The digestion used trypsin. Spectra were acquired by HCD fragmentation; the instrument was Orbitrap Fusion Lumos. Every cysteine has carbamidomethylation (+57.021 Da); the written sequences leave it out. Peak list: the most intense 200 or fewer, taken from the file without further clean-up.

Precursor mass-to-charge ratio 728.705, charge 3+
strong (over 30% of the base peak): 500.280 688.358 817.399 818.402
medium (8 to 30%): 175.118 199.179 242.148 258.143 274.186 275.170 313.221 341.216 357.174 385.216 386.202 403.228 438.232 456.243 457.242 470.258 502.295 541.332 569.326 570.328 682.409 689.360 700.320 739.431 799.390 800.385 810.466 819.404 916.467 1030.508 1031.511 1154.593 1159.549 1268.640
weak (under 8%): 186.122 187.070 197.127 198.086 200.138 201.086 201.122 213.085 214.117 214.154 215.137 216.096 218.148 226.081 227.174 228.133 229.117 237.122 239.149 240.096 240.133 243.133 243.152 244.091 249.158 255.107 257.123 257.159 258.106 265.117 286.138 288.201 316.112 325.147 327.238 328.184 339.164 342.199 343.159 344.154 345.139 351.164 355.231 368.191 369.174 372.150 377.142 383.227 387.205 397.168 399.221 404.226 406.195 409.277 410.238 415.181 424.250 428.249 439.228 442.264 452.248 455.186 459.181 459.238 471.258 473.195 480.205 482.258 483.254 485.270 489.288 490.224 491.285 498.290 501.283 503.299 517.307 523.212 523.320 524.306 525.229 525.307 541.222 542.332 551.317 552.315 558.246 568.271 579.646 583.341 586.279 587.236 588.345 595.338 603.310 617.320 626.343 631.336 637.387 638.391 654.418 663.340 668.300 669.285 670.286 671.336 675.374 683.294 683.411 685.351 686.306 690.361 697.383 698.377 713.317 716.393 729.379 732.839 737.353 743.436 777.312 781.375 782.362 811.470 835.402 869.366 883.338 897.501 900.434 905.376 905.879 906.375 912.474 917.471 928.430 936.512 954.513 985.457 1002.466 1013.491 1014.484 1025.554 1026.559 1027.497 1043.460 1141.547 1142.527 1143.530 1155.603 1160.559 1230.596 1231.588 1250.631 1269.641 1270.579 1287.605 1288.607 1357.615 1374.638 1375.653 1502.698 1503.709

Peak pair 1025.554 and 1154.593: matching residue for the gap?
The peaks are 129.039 apart, matching glutamate (E) with residue mass 129.043.

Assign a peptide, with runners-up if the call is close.
AGLVDILGASGAENVQ(deam)GEVQQK 0.99

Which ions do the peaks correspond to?
186.122,internal-NV-CO
187.070,internal-Q(deam)G
198.086,internal-GAS-H2O
199.179,internal-IL-CO
200.138,internal-VQ-CO
201.086,internal-AE
201.122,internal-DI-CO
214.117,internal-NV
214.154,a(3)+
216.096,internal-GAS
226.081,internal-EN-H2O
227.174,internal-IL
228.133,internal-VQ
229.117,internal-DI
240.096,internal-GAE-H2O
242.148,b(3)+
243.152,b(3)+ 13C
244.091,internal-EN
257.123,internal-QQ
257.159,y(2)-H2O+
258.106,internal-GAE
258.143,y(2)-NH3+
275.170,y(2)+
286.138,internal-VQ(deam)G
313.221,a(4)+
316.112,internal-Q(deam)GE
325.147,internal-ENV-H2O
328.184,internal-LVD
339.164,internal-EVQ-H2O
341.216,b(4)+
342.199,internal-DIL
343.159,internal-ENV
345.139,internal-SGAE
355.231,internal-ILGA
357.174,internal-EVQ
372.150,internal-GAEN
385.216,y(3)-H2O+
386.202,y(3)-NH3+
387.205,y(3)-NH3+ 13C
399.221,internal-DILG
403.228,y(3)+
415.181,internal-VQ(deam)GE
428.249,a(5)+
438.232,b(5)-H2O+
456.243,b(5)+
457.242,b(5)+ 13C
485.270,y(4)-NH3+
502.295,y(4)+
503.299,y(4)+ 13C
541.332,a(6)+
542.332,a(6)+ 13C
551.317,b(6)-H2O+
552.315,b(6)-H2O+ 13C
569.326,b(6)+
570.328,b(6)+ 13C
631.336,y(5)+
654.418,a(7)+
671.336,y(6)-NH3+
682.409,b(7)+
683.411,b(7)+ 13C
688.358,y(6)+
689.360,y(6)+ 13C
690.361,y(6)+ 13C2
739.431,b(8)+
799.390,y(7)-H2O+
810.466,b(9)+
811.470,b(9)+ 13C
817.399,y(7)+
818.402,y(7)+ 13C
819.404,y(7)+ 13C2
897.501,b(10)+
916.467,y(8)+
917.471,y(8)+ 13C
936.512,b(11)-H2O+
954.513,b(11)+
1013.491,y(9)-NH3+
1025.554,b(12)+
1026.559,b(12)+ 13C
1030.508,y(9)+
1031.511,y(9)+ 13C
1141.547,y(10)-H2O+
1142.527,y(10)-NH3+
1143.530,y(10)-NH3+ 13C
1154.593,b(13)+
1155.603,b(13)+ 13C
1159.549,y(10)+
1160.559,y(10)+ 13C
1230.596,y(11)+
1250.631,b(14)-H2O+
1268.640,b(14)+
1269.641,b(14)+ 13C
1270.579,y(12)-NH3+
1287.605,y(12)+
1288.607,y(12)+ 13C
1357.615,y(13)-NH3+
1374.638,y(13)+
1375.653,y(13)+ 13C
1502.698,y(15)+
1503.709,y(15)+ 13C

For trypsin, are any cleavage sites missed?
No missed cleavages.

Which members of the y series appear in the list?
y2, y3, y4, y5, y6, y7, y8, y9, y10, y11, y12, y13 and y15.

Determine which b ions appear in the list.
b3, b4, b5, b6, b7, b8, b9, b10, b11, b12, b13 and b14.

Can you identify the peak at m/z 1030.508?
That's y(9)+ at m/z 1030.508, in other words the last 9 residues (NVQGEVQQK), charge 1+.